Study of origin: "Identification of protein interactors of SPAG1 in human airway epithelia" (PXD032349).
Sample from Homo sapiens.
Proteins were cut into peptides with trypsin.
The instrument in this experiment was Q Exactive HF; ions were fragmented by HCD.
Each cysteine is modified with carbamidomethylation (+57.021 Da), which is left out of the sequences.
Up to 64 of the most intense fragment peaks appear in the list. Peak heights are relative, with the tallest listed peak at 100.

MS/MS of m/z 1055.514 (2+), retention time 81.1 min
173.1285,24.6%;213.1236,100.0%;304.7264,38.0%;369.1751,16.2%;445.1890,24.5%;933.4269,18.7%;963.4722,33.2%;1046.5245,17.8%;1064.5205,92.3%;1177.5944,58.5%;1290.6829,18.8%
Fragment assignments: 963.4722: y10 | 1064.5205: y11 +T | 1177.5944: y12 +L | 1290.6829: y13 +L | 445.1890: b4 | 933.4269: b8 | 1046.5245: b9 +L | 173.1285: a2
Best match: SLEDIDM(+15.99)LLTSGSAEGSLQK
Match confidence: good
Modifications: oxidation on M7 | Calculated monoisotopic mass: 2109.0147 Da | Matched intensity: 65% | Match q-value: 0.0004 | Order taken from the database: S1-D4, I5-M7, S11-K20